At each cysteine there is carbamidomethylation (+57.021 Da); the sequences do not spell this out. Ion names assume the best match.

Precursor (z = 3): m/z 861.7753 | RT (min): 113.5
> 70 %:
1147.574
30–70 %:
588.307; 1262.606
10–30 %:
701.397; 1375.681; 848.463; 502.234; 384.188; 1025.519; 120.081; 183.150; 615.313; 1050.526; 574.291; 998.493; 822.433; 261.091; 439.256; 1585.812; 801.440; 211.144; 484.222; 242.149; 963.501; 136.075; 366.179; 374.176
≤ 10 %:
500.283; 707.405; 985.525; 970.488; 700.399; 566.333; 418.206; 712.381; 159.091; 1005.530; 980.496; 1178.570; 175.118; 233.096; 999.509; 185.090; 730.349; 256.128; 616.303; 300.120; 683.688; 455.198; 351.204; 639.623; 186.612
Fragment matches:
175.118,y1 +R
418.206,y3 +QD
588.307,y5 +GL
701.397,y6 +L
351.204,y6²⁺
848.463,y7 +F
963.501,y8 +D
1050.526,y9 +S
1147.574,y10 +P
574.291,y10²⁺
1262.606,y11 +D
1375.681,y12 +L
1585.812,y14 +PI
261.091,b2 +EM
374.176,b3 +I
502.234,b4 +Q
615.313,b5 +L
712.381,b6 +P
998.493,b9 +GTQ
484.222,b4-H2O
980.496,b9-H2O
233.096,a2
183.150,internal LP-CO
211.144,internal LP
242.149,internal IQ
256.128,internal PGT
300.120,internal DPS
384.188,internal PGTQ
439.256,internal PILD
120.081,immonium F
Proposed peptides:
  EMIQLPGTQPILDPSDFLGLQDR (near certain)
PTMs: none; Theoretical neutral mass: 2582.3050 Da; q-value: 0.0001; Source protein: NADPH:adrenodoxin oxidoreductase, mitochondrial (Fdxr, P56522); Neutral mass: 2582.304 Da; Residues the ladder does not order: E1-M2, G7-Q9, P10-I11, G19-L20, Q21-D22

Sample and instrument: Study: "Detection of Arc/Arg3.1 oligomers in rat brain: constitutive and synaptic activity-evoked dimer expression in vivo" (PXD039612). Taxon: Rattus norvegicus. Digestion protease: trypsin. Spectra were recorded on Orbitrap Exploris 480 using HCD fragmentation.